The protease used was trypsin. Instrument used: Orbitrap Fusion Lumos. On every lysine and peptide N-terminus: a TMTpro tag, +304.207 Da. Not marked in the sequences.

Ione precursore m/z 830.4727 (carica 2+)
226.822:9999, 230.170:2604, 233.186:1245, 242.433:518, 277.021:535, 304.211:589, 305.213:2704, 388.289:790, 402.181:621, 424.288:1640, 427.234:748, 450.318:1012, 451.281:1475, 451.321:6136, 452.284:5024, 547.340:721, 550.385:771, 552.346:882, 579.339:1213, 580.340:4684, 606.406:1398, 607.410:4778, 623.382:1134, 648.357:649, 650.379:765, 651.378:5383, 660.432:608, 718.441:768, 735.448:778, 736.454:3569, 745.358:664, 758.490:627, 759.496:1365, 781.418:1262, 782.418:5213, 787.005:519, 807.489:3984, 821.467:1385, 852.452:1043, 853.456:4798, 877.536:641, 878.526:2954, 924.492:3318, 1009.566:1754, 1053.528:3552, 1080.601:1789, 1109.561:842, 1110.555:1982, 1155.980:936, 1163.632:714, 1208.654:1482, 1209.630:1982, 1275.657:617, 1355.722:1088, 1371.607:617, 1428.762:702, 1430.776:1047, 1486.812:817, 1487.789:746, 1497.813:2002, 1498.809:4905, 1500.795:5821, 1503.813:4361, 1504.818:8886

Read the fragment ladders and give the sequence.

The 2+ precursor at m/z 830.4727 corresponds to a neutral mass of 1658.931 Da.

y-ion ladder, read starting at the C-terminus, from H2O plus a proton (19.018):
y1 451.321: +432.303 = K(+304.21)
y2 550.385: +99.064 = V
y3 607.410: +57.025 = G
y4 736.454: +129.044 = E
y5 807.489: +71.035 = A
y6 878.526: +71.037 = A
y7 1009.566: +131.040 = M
y8 1080.601: +71.035 = A
y9 1208.654: +128.053 = Q
The gap from the last y ion to the whole peptide (MH+) is 451.28, which corresponds to F with the terminal +304.21

b series, N-terminal residue first, counted from a proton (1.007):
b1 452.284: +451.277 = F with the terminal +304.21
b2 580.340: +128.056 = Q
b3 651.378: +71.038 = A
b4 782.418: +131.040 = M
b5 853.456: +71.038 = A
b6 924.492: +71.036 = A
b7 1053.528: +129.036 = E
b8 1110.555: +57.027 = G
b9 1209.630: +99.075 = V
End of the b ladder to MH+ - H2O: 432.30 = K(+304.21)

Match = FQAMAAEGVK, mass (calc.) = 1658.931 Da.

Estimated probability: 99%
Ion assignments: y1 +K = 451.321, y2 +V = 550.385, y3 +G = 607.410, y4 +E = 736.454, y5 +A = 807.489, y6 +A = 878.526, y7 +M = 1009.566, y8 +A = 1080.601, y9 +Q = 1208.654, b1 +F = 452.284, b2 +Q = 580.340, b3 +A = 651.378, b4 +M = 782.418, b5 +A = 853.456, b6 +A = 924.492, b7 +E = 1053.528, b8 +G = 1110.555, b9 +V = 1209.630, y4-H2O = 718.441, a1 = 424.288, a2 = 552.346, a3 = 623.382, p-H2O²⁺ = 821.467, int. QAMA = 402.181, cleaved tag = 305.213